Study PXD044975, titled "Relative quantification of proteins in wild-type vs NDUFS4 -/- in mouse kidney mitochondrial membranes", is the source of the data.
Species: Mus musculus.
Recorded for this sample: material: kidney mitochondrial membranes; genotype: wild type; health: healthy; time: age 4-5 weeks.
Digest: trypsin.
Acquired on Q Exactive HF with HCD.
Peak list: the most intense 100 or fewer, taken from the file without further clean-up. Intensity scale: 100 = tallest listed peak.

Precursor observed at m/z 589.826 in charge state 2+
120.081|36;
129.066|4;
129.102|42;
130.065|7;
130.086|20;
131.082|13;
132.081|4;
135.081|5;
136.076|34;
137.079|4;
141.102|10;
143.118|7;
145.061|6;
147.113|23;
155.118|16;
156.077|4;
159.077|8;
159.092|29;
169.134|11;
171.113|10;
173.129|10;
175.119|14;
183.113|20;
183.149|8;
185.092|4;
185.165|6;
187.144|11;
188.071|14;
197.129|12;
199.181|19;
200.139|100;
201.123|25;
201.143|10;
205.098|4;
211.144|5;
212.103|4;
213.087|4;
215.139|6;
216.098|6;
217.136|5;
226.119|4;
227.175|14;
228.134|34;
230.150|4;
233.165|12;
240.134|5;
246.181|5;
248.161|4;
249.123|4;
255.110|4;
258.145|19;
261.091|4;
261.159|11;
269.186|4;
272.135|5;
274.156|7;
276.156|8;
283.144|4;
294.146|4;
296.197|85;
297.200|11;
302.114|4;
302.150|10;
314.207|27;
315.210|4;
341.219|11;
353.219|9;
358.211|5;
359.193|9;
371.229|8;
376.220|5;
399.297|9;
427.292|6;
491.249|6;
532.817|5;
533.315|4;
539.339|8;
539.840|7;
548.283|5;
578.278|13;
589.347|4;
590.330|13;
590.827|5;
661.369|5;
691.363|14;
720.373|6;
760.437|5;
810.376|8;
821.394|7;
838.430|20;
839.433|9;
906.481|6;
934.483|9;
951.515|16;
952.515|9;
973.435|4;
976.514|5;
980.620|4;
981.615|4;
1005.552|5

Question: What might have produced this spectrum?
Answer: {"NIIFLSDQTK": 0.99}

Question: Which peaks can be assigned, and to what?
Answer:
imm F: 120.081
y_1-H2O: 129.102
y_1-NH3: 130.086
y_1: 147.113
a_2: 200.139
a_2 13C: 201.143
b_2: 228.134
y_2-H2O: 230.150
y_2: 248.161
b_3: 341.219
y_3-H2O: 358.211
y_3-NH3: 359.193
y_3: 376.220
y_4: 491.249
y_5: 578.278
y_6: 691.363
y_7: 838.430
y_7 13C: 839.433
y_8-NH3: 934.483
y_8: 951.515
y_8 13C: 952.515

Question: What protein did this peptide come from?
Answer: Single-stranded DNA-binding protein (Ssbp1, Q8R2K3), residues 136 to 145.

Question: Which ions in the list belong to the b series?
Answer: b2 and b3.

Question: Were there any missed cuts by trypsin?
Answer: The peptide contains none.